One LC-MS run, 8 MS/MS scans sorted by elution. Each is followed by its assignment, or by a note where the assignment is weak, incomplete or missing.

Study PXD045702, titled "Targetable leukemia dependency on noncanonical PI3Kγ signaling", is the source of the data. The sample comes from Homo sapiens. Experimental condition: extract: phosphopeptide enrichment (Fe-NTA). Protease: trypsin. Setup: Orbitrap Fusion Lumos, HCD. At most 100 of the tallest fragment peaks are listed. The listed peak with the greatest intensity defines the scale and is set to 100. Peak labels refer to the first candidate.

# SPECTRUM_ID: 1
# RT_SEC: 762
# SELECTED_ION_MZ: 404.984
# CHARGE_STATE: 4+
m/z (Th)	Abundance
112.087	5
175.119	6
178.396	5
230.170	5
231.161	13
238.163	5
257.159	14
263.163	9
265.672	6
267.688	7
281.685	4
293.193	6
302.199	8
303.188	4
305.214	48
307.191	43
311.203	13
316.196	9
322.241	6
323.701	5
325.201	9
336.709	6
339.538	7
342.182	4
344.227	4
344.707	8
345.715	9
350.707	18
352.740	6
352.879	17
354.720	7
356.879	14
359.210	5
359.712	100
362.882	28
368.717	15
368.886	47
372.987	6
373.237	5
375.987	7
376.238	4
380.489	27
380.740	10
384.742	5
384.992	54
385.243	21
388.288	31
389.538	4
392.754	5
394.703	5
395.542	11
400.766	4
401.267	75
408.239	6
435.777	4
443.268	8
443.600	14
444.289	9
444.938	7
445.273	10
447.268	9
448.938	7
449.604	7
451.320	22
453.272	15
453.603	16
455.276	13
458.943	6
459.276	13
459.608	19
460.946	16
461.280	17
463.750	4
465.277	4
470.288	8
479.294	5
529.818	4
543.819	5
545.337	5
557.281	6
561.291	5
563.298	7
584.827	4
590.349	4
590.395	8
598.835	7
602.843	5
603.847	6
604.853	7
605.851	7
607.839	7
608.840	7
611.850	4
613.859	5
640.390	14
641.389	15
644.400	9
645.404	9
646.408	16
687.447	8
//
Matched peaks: 112.087 imm R-NH3; 231.161 b1++; 281.685 b2++; 305.214 tag ion; 316.196 b3-H2O++; 325.201 b3++; 344.227 y3-NH3++; 352.740 y3++; 359.712 b4-H3PO4++; 380.489 p-H3PO4++++; 380.740 p-H3PO4++++ isotope; 389.538 b7+++; 392.754 y4-NH3++; 401.267 y4++; 408.239 b5-H3PO4++; 435.777 y5-H3PO4++; 451.320 y1+; 479.294 y6-H3PO4++; 529.818 y7-H3PO4++; 545.337 b2-NH3+; 590.395 y2-NH3+; 687.447 y3-NH3+
First choice: [TMTpro]-RTSS[Phospho]PPRK[TMTpro]
Assignment confidence: fairly confident
Alternatives: [TMTpro]-RTS[Phospho]SPPRK[TMTpro] [doubtful]
Backbone bonds with an ion: 6 of 7

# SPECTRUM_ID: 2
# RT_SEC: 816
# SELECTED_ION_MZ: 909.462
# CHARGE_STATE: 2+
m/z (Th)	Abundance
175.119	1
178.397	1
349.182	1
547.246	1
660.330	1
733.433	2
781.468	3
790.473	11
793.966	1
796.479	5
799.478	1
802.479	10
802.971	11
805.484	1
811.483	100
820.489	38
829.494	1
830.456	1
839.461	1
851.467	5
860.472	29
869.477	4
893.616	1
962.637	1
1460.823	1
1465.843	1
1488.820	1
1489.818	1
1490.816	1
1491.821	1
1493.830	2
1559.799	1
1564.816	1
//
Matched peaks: 175.119 y1+; 349.182 y3+; 547.246 y5-H3PO4+; 660.330 y6-H3PO4+; 860.472 p-H3PO4++; 893.616 b2+; 962.637 b3-H3PO4+
First choice: [TMTpro]-K[TMTpro]RS[Phospho]IS[Phospho]ESSR
Assignment confidence: leaning

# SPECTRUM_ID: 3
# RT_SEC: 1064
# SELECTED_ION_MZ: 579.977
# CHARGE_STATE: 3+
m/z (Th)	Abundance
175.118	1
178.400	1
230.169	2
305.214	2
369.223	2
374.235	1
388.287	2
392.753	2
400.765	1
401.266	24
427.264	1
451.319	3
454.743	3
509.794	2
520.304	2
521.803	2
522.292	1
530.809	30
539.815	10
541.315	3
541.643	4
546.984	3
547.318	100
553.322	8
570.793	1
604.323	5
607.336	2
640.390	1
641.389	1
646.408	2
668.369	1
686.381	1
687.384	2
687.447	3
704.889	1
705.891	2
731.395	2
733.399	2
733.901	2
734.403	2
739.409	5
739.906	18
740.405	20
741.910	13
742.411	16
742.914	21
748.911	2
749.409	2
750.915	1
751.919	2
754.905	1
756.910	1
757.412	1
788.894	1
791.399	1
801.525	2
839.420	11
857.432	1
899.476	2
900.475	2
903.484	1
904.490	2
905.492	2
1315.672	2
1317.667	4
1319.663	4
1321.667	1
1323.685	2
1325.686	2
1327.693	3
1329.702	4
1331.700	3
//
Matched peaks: 305.214 tag ion; 392.753 y4-NH3++; 401.266 y4++; 451.319 y1+; 520.304 b3+; 547.318 p-H3PO4+++; 607.336 b4+; 687.447 y3-NH3+; 801.525 y4+; 839.420 b6-H3PO4+
First choice: [TMTpro]-GSASYS[Phospho]PPRK[TMTpro]
Assignment confidence: fairly confident
Backbone bonds with an ion: 4 of 9

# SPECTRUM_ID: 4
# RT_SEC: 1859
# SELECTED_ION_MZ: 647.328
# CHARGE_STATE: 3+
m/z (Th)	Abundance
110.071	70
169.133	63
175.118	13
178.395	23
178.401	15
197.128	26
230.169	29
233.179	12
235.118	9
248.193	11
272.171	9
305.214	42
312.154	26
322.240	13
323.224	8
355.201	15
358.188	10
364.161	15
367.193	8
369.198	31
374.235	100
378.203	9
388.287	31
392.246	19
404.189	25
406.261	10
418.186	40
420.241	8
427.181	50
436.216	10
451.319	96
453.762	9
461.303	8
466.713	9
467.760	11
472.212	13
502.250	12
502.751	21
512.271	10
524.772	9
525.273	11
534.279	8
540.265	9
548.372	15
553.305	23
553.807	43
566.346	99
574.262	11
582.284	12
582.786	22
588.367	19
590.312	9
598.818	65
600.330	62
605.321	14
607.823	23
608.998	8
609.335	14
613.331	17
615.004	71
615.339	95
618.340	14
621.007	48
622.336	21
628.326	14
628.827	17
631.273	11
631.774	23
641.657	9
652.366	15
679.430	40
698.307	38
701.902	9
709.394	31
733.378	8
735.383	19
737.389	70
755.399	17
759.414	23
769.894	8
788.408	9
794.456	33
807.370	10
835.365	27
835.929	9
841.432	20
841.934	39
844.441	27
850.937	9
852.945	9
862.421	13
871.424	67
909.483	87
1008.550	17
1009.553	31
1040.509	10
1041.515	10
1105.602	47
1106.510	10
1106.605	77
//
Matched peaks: 110.071 imm H; 305.214 tag ion; 312.154 internal PVD; 364.161 internal PEH; 369.198 b4-H3PO4++; 418.186 b4++; 427.181 internal PVDD; 451.319 y1+; 466.713 b5++; 472.212 b1+; 524.772 b7-H3PO4++; 525.273 b7-H3PO4++ isotope; 540.265 internal PVDDI; 553.305 y7++; 566.346 y2+; 582.284 b8-H3PO4++; 600.330 b3-H3PO4+; 631.273 b8++; 679.430 y3+; 698.307 b3+; 737.389 b4-H3PO4+; 794.456 y4+; 807.370 a4+; 835.365 b4+; 909.483 y5+; 1008.550 y6+; 1105.602 y7+
First choice: [TMTpro]-S[Phospho]PEHPVDDIDK[TMTpro]
Assignment confidence: confident
Backbone bonds with an ion: 9 of 10

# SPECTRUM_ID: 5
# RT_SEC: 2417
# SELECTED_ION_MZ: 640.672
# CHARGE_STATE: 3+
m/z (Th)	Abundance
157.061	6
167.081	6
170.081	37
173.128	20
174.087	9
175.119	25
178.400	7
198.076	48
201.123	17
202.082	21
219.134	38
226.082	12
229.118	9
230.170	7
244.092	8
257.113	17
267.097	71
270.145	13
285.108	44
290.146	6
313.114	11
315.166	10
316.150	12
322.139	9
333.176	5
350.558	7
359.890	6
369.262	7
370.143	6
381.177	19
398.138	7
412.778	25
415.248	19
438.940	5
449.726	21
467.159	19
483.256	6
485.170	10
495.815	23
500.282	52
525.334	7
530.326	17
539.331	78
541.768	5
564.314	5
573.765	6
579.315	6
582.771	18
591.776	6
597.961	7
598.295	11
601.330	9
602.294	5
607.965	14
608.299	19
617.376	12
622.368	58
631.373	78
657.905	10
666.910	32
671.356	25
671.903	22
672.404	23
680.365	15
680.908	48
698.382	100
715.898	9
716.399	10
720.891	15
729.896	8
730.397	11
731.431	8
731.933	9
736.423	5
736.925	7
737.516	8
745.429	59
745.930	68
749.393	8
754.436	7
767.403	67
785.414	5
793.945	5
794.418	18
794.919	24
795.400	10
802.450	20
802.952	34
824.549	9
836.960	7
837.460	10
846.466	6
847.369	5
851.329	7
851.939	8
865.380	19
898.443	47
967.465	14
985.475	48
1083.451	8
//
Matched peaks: 201.123 y2-H2O+; 219.134 y2+; 315.166 y3-H2O+; 316.150 y3-NH3+; 333.176 y3+; 369.262 b1++; 412.778 b2++; 495.815 b4-H3PO4++; 539.331 b5-H3PO4++; 579.315 b5-H2O++; 631.373 b7-H3PO4++; 671.356 b7-H2O++; 680.365 b7++; 680.908 b8-H3PO4++; 720.891 b8-H2O++; 729.896 b8++; 730.397 b8++ isotope; 737.516 b1+; 745.429 b9-H3PO4++; 745.930 b9-H3PO4++ isotope; 785.414 b9-H2O++; 794.418 b9++; 794.919 b9++ isotope; 802.450 b10-H3PO4++; 802.952 b10-H3PO4++ isotope; 824.549 b2+
First choice: [TMTpro]-K[TMTpro]SPS[Phospho]SPSVENSI
Assignment confidence: leaning
Alternatives: [TMTpro]-K[TMTpro]SPSS[Phospho]PSVENSI [doubtful]

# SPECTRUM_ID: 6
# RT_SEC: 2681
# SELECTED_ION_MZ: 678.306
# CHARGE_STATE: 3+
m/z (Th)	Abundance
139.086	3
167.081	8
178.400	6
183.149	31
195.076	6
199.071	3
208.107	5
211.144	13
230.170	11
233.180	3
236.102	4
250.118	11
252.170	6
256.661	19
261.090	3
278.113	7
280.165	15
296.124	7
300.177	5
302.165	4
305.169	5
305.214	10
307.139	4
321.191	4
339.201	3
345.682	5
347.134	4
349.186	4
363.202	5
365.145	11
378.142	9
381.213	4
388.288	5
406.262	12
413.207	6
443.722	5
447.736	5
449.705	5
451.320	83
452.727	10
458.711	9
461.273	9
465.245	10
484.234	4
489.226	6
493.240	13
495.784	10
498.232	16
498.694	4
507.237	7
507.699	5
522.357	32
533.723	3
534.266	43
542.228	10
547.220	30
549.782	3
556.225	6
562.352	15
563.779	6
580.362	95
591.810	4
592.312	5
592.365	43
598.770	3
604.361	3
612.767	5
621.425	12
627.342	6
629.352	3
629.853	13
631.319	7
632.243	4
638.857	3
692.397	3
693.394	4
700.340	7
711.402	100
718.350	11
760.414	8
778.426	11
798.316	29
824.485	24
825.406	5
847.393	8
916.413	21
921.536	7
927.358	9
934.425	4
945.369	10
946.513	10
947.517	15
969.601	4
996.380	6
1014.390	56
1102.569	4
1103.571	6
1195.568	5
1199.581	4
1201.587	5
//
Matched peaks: 183.149 internal PL-CO; 211.144 internal PL; 261.090 internal ME; 305.214 tag ion; 378.142 internal S[Phospho]PL; 451.320 y1+; 461.273 y5++; 465.245 b1+; 495.784 y6-H3PO4++; 534.266 b2-H3PO4+; 562.352 y2-H2O+; 580.362 y2+; 631.319 b3-H3PO4+; 632.243 b2+; 693.394 y3-H2O+; 711.402 y3+; 718.350 b4-H3PO4+; 798.316 b4-H2O+; 824.485 y4+; 847.393 b5-H3PO4+; 921.536 y5+; 927.358 b5-H2O+; 945.369 b5+; 1014.390 b6-H3PO4+
First choice: [TMTpro]-C[Carbamidomethyl]S[Phospho]PSES[Phospho]PLMEK[TMTpro]
Assignment confidence: confident
Backbone bonds with an ion: 8 of 10

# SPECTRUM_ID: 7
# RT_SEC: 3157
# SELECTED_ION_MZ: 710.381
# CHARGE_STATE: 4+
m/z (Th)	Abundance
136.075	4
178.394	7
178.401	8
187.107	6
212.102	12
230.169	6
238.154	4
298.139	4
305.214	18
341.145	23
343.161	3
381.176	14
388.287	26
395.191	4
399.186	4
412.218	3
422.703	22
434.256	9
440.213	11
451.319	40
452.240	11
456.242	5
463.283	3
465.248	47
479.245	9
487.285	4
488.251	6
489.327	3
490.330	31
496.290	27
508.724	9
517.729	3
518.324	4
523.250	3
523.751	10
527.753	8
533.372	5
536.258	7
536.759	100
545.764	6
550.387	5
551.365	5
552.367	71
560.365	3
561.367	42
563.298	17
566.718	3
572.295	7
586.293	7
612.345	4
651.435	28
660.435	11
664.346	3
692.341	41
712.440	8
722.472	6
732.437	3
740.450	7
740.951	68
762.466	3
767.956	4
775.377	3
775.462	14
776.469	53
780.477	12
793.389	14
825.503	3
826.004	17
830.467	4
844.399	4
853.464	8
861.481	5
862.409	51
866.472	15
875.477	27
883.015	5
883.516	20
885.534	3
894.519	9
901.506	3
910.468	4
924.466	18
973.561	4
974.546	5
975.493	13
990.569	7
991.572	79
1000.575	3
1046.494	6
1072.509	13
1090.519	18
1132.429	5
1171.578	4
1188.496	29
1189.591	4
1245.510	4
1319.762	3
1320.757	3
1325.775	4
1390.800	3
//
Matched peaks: 212.102 internal PN; 305.214 tag ion; 341.145 internal PNE; 343.161 internal NEV; 434.256 b1+; 440.213 internal PNEV; 451.319 y1+; 487.285 y6-H2O++; 490.330 internal GK[TMTpro]; 496.290 y6++; 552.367 y2+; 561.367 internal AGK[TMTpro]; 563.298 b2+; 651.435 y3+; 660.435 internal VAGK[TMTpro]; 664.346 a3+; 692.341 b3+; 712.440 y7++; 732.437 y8-NH3++; 740.951 y8++; 762.466 y4-H2O+; 767.956 y9-NH3++; 775.377 b4-H2O+; 776.469 y9++; 780.477 y4+; 793.389 b4+; 826.004 y10++; 862.409 b5-H3PO4+; 875.477 b11-H3PO4++; 883.516 y11++; 894.519 y5+; 924.466 b11++; 973.561 y6-H2O+; 974.546 y6-NH3+; 975.493 b6-H3PO4+; 991.572 y6+; 1090.519 b7-H3PO4+; 1188.496 b7+; 1189.591 b8-H3PO4+
First choice: [TMTpro]-EEETS[Phospho]IDVAGK[TMTpro]PNEVTK[TMTpro]
Assignment confidence: confident
Backbone bonds with an ion: 15 of 16

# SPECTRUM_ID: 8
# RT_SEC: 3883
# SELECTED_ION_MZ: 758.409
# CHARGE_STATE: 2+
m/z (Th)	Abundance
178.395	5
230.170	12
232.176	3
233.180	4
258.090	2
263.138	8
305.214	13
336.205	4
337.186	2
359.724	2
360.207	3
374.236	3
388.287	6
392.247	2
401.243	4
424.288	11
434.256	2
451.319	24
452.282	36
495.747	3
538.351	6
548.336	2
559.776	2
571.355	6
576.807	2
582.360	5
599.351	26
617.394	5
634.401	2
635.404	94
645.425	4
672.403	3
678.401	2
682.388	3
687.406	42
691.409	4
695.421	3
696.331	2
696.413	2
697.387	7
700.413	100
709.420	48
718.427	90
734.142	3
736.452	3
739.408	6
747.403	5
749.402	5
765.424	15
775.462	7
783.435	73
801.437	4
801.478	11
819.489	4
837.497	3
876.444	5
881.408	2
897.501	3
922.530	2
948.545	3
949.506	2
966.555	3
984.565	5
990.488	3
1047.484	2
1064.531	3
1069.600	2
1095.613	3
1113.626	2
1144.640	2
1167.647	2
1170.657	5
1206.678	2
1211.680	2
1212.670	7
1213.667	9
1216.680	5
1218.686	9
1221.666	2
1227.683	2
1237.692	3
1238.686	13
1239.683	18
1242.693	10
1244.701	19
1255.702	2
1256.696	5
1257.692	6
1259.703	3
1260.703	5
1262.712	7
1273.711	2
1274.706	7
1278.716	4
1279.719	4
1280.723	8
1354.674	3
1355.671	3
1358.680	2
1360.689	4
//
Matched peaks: 305.214 tag ion; 359.724 y4-H3PO4++; 424.288 a1+; 451.319 y1+; 452.282 b1+; 538.351 y2+; 571.355 a2+; 599.351 b2+; 617.394 y3-H2O+; 635.404 y3+; 672.403 a3+; 682.388 b3-H2O+; 709.420 p-H3PO4++; 749.402 p-H2O++; 783.435 b4-H3PO4+; 819.489 y5-H3PO4+; 881.408 b4+; 966.555 y6-H3PO4+; 1047.484 b6-H2O+; 1064.531 y6+
First choice: [TMTpro]-FFTT[Phospho]PSK[TMTpro]
Assignment confidence: tentative
Alternatives: [TMTpro]-FFT[Phospho]TPSK[TMTpro] [doubtful]